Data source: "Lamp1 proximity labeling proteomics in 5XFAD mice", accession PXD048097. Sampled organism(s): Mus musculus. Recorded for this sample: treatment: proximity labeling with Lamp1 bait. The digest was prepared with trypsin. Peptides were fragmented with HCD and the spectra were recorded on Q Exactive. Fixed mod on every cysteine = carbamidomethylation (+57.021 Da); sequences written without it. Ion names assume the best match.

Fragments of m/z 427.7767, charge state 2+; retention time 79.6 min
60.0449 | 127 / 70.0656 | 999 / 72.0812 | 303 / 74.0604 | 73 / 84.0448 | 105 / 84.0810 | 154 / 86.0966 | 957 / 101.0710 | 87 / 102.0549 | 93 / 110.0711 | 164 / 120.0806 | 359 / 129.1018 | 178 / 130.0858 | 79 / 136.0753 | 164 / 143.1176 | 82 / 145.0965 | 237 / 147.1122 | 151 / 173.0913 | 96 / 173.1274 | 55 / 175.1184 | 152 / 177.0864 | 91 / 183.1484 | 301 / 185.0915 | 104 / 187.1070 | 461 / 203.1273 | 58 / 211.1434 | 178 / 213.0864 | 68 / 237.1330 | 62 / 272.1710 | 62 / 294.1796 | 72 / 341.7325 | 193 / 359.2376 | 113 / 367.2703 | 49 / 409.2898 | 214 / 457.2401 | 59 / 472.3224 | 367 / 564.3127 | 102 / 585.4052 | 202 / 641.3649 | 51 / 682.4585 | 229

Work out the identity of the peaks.
  175.12 y1 +R
  359.24 y3 +LA
  472.32 y4 +I
  585.41 y5 +L
  682.46 y6 +P
  341.73 y6^2+
  173.09 b2 +TA
  74.06 a1
  145.10 a2
  183.15 PL-CO internal
  211.14 PL internal
  70.07 immonium P
  86.10 immonium L/I

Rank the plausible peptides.
TAPLILAR
Estimated confidence: 99%

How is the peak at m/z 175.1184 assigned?
The peak at m/z 175.1184 is assigned to y1, which represents the last residue (R), charge 1+.

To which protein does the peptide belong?
E3 ubiquitin-protein ligase UBR4 (Ubr4, A2AN08), residues 850 to 857.

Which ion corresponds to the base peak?
m/z 70.0656, ion immonium P, the immonium ion of proline.